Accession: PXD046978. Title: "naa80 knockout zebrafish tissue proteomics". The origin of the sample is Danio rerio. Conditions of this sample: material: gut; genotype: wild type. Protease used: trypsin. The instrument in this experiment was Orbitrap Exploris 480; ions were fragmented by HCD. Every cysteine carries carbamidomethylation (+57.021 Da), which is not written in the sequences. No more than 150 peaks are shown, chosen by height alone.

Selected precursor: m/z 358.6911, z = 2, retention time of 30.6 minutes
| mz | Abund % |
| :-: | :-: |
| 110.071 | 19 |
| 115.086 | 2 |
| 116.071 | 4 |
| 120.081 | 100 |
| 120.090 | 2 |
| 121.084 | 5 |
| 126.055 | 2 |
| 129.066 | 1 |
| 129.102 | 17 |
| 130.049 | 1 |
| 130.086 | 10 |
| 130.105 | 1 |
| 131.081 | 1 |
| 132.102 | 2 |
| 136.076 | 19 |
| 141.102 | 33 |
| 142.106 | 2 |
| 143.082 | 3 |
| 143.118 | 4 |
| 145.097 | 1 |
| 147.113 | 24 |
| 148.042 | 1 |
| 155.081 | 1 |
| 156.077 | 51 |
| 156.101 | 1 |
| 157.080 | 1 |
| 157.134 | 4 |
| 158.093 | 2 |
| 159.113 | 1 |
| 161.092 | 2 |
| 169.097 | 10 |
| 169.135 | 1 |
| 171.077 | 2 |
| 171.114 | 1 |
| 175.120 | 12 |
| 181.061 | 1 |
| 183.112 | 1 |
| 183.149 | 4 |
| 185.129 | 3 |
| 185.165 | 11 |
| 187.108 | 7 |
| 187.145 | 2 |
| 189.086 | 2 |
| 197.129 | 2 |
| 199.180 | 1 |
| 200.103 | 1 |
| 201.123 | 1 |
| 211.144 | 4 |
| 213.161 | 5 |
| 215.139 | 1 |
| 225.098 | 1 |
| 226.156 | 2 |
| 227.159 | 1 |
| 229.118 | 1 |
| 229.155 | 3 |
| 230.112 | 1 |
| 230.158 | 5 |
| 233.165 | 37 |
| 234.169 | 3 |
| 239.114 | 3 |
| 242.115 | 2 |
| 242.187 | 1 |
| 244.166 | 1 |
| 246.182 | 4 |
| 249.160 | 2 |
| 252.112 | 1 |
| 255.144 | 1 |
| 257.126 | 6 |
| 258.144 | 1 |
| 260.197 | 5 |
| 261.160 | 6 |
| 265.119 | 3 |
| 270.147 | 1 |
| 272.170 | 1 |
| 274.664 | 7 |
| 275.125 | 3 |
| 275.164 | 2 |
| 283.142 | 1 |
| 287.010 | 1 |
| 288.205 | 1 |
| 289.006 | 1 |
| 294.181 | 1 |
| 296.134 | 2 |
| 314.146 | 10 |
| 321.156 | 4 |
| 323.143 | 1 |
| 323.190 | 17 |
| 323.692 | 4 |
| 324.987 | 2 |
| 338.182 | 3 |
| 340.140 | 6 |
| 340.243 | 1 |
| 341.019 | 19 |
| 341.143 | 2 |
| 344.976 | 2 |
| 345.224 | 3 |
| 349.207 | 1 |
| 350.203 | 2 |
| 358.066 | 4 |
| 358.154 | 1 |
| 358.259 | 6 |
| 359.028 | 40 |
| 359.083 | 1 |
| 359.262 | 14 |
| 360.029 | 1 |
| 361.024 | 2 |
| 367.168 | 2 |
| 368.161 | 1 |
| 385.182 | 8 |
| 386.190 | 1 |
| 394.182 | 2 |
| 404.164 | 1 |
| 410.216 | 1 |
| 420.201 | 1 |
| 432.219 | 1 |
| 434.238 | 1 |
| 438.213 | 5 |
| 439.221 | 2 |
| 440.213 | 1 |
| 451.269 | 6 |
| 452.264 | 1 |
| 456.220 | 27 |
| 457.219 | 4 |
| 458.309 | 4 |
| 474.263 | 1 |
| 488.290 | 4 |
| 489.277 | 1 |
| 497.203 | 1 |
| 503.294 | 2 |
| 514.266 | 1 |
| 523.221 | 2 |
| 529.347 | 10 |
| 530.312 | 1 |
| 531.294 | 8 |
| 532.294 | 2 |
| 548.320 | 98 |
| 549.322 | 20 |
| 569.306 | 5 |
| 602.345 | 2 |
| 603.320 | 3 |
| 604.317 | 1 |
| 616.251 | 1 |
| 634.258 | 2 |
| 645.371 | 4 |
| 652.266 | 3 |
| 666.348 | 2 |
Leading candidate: FLAAGTH
Assignment confidence: firm
Elemental formula: C33H49N9O9 | Explained intensity: 33% | Bond coverage: 6 of 6 | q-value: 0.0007 | Protein match: Small ribosomal subunit protein uS2 (rpsa, Q803F6) | Protein positions: 18-24 | Species: Danio rerio | Observed mass: 715.368 Da | Termini: one end was not made by the enzyme
Ion assignments:
156.077	y1
257.126	y2
314.146	y3
385.182	y4
456.220	y5
569.306	y6
261.160	b2
239.114	y2-H2O
296.134	y3-H2O
367.168	y4-H2O
438.213	y5-H2O
233.165	a2
200.103	int(AAG)
230.112	int(AGT)
110.071	H immonium
120.081	F immonium
121.084	F immonium isotope
157.080	y1 isotope
234.169	a2 isotope
439.221	y5-H2O isotope
457.219	y5 isotope